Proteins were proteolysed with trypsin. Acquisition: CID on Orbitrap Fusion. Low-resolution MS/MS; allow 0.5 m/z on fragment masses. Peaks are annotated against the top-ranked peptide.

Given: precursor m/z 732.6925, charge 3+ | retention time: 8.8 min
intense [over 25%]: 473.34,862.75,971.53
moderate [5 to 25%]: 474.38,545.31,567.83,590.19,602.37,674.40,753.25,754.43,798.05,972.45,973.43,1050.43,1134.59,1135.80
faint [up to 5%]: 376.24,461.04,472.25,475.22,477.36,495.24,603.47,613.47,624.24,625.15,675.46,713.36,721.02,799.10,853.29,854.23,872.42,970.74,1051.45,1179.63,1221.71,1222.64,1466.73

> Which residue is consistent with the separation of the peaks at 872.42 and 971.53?
The gap is 99.11, which matches valine (V), residue mass 99.07.

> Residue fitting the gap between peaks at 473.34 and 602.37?
The spacing comes out at 129.03. That corresponds to glutamate (E), residue mass 129.04.

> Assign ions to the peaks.
mz,ion
376.24,y1 +K(+229.16)
473.34,y2 +P
602.37,y3 +E
613.47,y8^2
545.31,b3 +(+229.16)-EGE
674.40,b4 +E
872.42,b6 +PT
971.53,b7 +V
1134.59,b8 +Y
567.83,b8^2
1221.71,b9 +S
798.05,b12^2 +DEE
862.75,b13^2 +E
477.36,b7-H2O^2
474.38,y2 iso1
603.47,y3 iso1
675.46,b4 iso1
972.45,b7 iso1
1222.64,b9 iso1

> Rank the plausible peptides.
(+229.16)-EGEEPTVYSDEEEPK(+229.16)
P(correct): 99%

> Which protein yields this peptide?
Membrane-associated progesterone receptor component 1 (PGRMC1, O00264), residues 173 to 187.

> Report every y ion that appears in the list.
y1, y2, y3 and y8.

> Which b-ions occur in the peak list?
b3, b4, b6, b7, b8, b9, b12 and b13.

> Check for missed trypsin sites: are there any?
The peptide contains none.